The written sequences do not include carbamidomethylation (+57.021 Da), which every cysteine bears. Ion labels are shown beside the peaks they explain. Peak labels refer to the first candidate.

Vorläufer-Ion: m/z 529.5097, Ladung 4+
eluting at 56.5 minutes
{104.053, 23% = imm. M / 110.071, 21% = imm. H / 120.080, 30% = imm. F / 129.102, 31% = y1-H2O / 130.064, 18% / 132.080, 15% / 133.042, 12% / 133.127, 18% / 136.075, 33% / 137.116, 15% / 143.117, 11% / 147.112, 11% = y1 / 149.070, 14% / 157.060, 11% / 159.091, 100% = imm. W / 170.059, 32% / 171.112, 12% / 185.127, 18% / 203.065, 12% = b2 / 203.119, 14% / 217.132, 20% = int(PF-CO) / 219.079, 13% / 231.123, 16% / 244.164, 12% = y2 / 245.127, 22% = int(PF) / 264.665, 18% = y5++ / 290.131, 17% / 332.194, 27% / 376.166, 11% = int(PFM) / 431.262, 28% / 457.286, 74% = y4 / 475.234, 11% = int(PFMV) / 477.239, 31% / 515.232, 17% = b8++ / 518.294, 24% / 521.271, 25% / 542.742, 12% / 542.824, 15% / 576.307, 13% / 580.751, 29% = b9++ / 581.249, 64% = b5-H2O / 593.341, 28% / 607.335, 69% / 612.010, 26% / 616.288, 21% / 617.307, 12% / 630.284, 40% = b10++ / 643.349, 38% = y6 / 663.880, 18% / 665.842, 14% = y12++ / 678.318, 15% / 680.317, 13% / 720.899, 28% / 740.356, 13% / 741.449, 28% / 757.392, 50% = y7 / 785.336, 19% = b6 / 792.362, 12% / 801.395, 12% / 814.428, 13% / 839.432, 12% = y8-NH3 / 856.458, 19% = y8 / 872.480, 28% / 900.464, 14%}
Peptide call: SDMKHWPFMVVNDAGRPK (99%)
Cleavages seen: 11 of 17
Stretches of unproven order: S1-D2, M3-W6, P7-F8, G15-R16

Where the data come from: The sample is from Homo sapiens. Experimental condition: extract: whole proteome; method: triplex SILAC (light/medium/heavy), basic reversed-phase fractionation, Q Exactive; silac mix: light lenalidomide 1 uM, medium lenalidomide 10 uM, heavy DMSO; fraction: 22. MS2 fragmentation method: HCD.